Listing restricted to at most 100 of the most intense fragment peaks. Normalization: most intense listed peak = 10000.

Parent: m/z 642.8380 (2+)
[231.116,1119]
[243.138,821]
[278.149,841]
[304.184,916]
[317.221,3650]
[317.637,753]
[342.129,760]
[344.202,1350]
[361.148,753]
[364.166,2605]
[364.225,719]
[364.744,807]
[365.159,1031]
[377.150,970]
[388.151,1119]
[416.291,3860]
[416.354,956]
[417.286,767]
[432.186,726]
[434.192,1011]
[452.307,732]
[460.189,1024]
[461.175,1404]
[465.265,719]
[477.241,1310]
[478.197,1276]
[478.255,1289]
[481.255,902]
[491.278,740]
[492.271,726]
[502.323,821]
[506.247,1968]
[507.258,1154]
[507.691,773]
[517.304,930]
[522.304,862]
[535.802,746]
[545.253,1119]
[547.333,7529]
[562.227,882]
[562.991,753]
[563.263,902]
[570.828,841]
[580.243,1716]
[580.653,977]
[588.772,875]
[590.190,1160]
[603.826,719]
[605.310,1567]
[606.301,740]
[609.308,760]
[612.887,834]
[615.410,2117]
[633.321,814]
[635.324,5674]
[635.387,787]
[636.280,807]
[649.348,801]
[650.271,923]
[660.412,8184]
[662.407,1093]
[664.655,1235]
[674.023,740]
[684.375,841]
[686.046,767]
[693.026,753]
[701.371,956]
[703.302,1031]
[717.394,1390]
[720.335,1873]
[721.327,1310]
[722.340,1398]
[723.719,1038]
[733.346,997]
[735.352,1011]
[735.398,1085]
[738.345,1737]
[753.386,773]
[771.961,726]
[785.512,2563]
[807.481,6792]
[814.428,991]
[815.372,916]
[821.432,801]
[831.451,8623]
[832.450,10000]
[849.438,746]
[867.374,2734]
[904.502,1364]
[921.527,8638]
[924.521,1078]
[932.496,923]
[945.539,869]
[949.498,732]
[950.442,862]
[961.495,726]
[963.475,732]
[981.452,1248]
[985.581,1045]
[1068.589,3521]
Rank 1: TDFNFLMVLGK
Reliability: 0.99
Modifications: none
Elemental formula: C60H93N13O16S
Theoretical neutral mass: 1283.6584 Da
Bonds covered: 7 of 10
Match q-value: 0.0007
Assigned peaks:
ion	m/z
y(3)	317.221
y(4)	416.291
y(5)	547.333
y(6)	660.412
y(7)	807.481
y(8)	921.527
y(9)	1068.589
b(4)	478.197
b(6)	738.345
y(8)-NH3	904.502
b(4)-H2O	460.189
b(4)-NH3	461.175
b(6)-H2O	720.335
b(6)-NH3	721.327
b(8)-H2O	950.442
int(LMV)	344.202
int(DFN)	377.150
int(NFLM)	506.247

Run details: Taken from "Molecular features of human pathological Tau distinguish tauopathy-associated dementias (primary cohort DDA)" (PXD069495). The sample derives from Homo sapiens. Conditions of this sample: material: cerebral cortex; clinical group: Alzheimer disease; extract: sarkosyl-insoluble fraction. Protease: trypsin. Instrument = timsTOF Pro.